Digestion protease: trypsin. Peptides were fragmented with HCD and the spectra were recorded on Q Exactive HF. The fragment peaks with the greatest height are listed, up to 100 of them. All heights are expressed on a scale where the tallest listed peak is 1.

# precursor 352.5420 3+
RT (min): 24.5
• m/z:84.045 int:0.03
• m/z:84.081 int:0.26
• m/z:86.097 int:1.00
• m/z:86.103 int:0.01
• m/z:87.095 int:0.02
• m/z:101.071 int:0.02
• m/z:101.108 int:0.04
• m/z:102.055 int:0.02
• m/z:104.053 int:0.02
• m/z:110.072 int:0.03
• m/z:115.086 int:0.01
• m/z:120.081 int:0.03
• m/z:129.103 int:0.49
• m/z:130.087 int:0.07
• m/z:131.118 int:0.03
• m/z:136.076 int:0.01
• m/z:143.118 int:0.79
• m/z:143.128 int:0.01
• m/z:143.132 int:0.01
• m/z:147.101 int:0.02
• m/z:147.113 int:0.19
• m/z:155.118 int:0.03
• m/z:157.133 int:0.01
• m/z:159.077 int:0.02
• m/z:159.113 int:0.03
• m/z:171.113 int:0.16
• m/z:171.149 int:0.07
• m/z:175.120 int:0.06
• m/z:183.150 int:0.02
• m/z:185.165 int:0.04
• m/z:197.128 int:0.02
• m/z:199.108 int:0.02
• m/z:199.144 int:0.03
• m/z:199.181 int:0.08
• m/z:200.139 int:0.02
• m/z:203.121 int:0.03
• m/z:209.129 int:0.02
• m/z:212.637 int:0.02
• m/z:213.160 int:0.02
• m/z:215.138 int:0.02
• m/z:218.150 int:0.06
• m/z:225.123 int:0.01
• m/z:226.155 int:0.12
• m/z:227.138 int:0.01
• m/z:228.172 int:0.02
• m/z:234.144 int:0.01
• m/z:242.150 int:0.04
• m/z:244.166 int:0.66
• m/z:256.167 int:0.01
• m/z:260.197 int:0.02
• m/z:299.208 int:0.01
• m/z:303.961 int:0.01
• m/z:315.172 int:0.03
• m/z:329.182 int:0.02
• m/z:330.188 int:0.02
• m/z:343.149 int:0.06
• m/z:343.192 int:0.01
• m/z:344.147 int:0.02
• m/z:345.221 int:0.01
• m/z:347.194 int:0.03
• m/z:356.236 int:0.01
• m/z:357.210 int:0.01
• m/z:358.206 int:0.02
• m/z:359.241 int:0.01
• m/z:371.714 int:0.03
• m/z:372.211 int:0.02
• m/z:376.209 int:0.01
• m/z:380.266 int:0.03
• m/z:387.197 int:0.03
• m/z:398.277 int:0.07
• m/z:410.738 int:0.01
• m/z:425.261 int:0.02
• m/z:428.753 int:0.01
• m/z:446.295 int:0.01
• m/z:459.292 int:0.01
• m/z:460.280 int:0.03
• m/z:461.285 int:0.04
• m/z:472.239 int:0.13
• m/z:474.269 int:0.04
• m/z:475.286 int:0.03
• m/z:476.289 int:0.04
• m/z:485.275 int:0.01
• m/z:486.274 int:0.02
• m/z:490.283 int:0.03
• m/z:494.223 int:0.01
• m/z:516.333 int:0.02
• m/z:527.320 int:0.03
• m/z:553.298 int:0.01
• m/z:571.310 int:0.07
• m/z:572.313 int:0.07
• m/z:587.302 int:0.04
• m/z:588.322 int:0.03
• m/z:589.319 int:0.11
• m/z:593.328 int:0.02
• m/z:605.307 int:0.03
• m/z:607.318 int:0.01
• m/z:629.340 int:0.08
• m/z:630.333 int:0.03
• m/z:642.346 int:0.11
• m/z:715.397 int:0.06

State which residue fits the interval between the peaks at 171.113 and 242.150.
Observed difference: 71.037. Matching residue: alanine (A). Residue mass: 71.037.

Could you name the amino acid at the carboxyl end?
That is lysine (K).

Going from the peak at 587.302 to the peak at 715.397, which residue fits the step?
Spacing 128.095 -> lysine (K), residue mass 128.095.

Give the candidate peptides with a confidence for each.
GLAVKVEDPK (prob. 0.99)

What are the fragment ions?
* 147.113 = y1+
* 244.166 = y2+
* 587.302 = y5+
* 715.397 = y6+
* 358.206 = y6++
* 171.113 = b2+
* 242.150 = b3+
* 129.103 = y1-H2O+
* 130.087 = y1-NH3+
* 227.138 = y2-NH3+
* 226.155 = b5-H2O++
* 143.118 = a2+
* 228.172 = int(VK)
* 299.208 = int(AVK)
* 344.147 = int(VED)
* 357.210 = int(KVE)
* 398.277 = int(AVKV)
* 472.239 = int(KVED)
* 84.045 = immonium E-H2O
* 84.081 = immonium K-NH3
* 86.097 = immonium L/I
* 101.108 = immonium K
* 102.055 = immonium E